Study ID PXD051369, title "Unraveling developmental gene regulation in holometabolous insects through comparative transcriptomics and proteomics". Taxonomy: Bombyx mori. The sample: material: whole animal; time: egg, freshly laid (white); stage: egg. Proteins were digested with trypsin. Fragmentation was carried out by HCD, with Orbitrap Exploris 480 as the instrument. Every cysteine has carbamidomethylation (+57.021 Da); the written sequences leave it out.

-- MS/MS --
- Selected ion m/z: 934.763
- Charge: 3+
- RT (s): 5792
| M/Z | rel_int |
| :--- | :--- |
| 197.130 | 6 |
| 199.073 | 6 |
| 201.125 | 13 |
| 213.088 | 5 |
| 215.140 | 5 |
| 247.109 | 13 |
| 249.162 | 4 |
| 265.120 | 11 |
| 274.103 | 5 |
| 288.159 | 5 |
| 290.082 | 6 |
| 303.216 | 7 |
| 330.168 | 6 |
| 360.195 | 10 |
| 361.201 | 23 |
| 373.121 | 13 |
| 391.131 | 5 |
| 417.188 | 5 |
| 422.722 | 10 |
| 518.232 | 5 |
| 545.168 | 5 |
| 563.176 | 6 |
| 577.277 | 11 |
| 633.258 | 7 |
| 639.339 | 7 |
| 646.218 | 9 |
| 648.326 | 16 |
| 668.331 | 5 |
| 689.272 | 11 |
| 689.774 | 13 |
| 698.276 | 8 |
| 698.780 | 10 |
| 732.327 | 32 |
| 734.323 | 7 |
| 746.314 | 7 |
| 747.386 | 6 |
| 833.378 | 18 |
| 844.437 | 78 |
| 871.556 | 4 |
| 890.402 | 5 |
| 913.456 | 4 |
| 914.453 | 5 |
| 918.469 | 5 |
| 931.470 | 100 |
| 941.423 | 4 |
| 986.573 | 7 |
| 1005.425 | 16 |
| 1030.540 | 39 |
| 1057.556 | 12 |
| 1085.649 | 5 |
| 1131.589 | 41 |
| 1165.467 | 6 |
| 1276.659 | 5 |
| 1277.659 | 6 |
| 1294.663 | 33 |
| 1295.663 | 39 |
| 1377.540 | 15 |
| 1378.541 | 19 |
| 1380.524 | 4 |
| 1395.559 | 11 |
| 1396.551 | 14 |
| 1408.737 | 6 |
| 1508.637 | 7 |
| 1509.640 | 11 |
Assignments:
* 931.470 = y8
* 844.437 = y7
* 1131.589 = y10
* 1295.663 = y11 iso1
* 1030.540 = y9
* 1294.663 = y11
* 732.327 = b6
* 361.201 = y2
* 1378.541 = b12-H2O iso1
* 833.378 = b7
* 1005.425 = b9
* 1377.540 = b12-H2O
* 1396.551 = b12 iso1
* 201.125 = internal-VT
* 373.121 = internal-CET-H2O
* 247.109 = internal-YT-H2O
* 689.774 = b12-NH3++
* 1509.640 = b13 iso1
* 577.277 = y4
* 265.120 = internal-YT
* 689.272 = b12-H2O++
* 1395.559 = b12
* 422.722 = y7++
* 698.780 = b12++ iso1
* 698.276 = b12++
* 1508.637 = b13
* 633.258 = b5
* 746.314 = b13-NH3++
* 290.082 = internal-CE
* 747.386 = y6
* 1165.467 = b10
* 197.130 = internal-PV
* 215.140 = internal-TL
* 391.131 = internal-CET
* 288.159 = internal-TVS
* 914.453 = y8-NH3
* 890.402 = b8
* 417.188 = b3
* 518.232 = b4
* 274.103 = internal-TGD
* 913.456 = y8-H2O
Top hit: [Formyl]-KMETDVTGDCETLYTVSPVASEWR
Confidence: weak, 50%
Also possible: KMET[Formyl]DVTGDCETLYTVSPVASEWR, very weak, 15%; K[Formyl]METDVTGDCETLYTVSPVASEWR, very weak, 15%
The site of the modification is ambiguous.